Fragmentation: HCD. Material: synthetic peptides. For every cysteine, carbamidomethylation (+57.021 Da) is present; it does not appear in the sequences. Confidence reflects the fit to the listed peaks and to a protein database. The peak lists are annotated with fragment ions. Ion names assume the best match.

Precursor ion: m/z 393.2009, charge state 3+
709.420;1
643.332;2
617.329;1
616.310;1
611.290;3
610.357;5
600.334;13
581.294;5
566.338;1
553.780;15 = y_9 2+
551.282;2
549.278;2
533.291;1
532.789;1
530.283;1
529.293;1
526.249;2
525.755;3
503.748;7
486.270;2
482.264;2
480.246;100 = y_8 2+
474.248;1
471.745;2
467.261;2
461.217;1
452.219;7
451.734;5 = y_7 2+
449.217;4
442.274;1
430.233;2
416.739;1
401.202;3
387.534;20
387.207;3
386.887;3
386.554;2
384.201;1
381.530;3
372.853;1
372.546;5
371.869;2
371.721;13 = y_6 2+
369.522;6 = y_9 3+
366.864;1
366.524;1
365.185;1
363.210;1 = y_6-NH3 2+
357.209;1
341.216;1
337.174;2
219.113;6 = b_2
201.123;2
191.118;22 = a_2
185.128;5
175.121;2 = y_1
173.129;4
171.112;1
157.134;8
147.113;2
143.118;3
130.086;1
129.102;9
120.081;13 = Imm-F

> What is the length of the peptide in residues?
Residues: 10.

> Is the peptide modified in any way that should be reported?
Negative.

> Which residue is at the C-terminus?
Arginine, R.

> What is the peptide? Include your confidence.
* AFGCPSNLRR (prob. 0.98)